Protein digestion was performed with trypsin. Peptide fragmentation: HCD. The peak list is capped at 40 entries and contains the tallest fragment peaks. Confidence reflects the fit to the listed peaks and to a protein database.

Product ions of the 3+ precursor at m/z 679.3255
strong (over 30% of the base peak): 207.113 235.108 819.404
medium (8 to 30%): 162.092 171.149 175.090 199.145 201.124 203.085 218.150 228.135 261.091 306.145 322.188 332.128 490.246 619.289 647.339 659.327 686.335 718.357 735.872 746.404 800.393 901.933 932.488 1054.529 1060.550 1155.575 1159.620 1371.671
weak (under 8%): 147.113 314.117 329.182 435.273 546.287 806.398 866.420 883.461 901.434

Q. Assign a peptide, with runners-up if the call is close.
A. SFAMEVCLTGNHVTAQEAK - almost certain

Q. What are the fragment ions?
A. y1+ at 147.113 | y2+ at 218.150 | y5+ at 546.287 | y6+ at 647.339 | y7+ at 746.404 | y8+ at 883.461 | y10+ at 1054.529 | y11+ at 1155.575 | y13+ at 1371.671 | y13++ at 686.335 | y14++ at 735.872 | y15++ at 800.393 | y17++ at 901.434 | b2+ at 235.108 | b3+ at 306.145 | y2-NH3+ at 201.124 | y3-H2O+ at 329.182 | a2+ at 207.113 | internal AM-CO at 175.090 | internal AM at 203.085 | internal ME at 261.091 | internal AME-H2O at 314.117 | internal AME at 332.128 | y17++ M+1 at 901.933

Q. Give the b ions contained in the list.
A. b2 and b3.

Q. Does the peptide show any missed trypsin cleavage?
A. None present.

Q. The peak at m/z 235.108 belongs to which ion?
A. The signal at m/z 235.108 corresponds to b2+, namely the first 2 residues (SF), charge 1+.

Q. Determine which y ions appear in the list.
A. y1, y2, y5, y6, y7, y8, y10, y11, y13, y14, y15 and y17.